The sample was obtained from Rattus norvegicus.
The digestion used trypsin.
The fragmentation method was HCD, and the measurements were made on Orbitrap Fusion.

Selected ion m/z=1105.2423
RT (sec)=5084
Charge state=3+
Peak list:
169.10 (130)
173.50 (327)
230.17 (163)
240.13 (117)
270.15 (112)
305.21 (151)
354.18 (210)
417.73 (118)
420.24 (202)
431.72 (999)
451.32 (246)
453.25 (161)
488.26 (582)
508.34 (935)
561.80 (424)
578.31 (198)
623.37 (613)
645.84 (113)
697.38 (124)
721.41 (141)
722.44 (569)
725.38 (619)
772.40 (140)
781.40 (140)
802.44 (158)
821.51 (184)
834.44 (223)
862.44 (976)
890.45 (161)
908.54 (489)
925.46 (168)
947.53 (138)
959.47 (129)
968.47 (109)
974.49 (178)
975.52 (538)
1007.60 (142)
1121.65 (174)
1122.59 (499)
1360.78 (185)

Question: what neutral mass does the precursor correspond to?
From (m/z − 1.00728) × 3 we get 3312.705 Da.

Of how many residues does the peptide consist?
A total of 27 residues.

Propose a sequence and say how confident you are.
(tmtpro)-DASFHIFPATSTAESSPAANVSVVDGK(tmtpro) 0.99

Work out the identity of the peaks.
169.10 int PA, 240.13 int PAA, 270.15 int PAT, 305.21 tag ion, 354.18 int PAAN, 420.24 b1, 431.72 b5^2, 451.32 y1, 453.25 int PAANV, 488.26 b6^2, 508.34 y2, 561.80 b7^2, 578.31 b3, 623.37 y3, 645.84 b9^2, 697.38 a4, 722.44 y4, 725.38 b4, 781.40 b12-H2O^2, 821.51 y5, 834.44 a5, 862.44 b5, 890.45 b14^2, 908.54 y6, 947.53 a6, 968.47 b16-H2O^2, 975.52 b6, 1007.60 y7, 1121.65 y8, 1122.59 b7, 1360.78 y11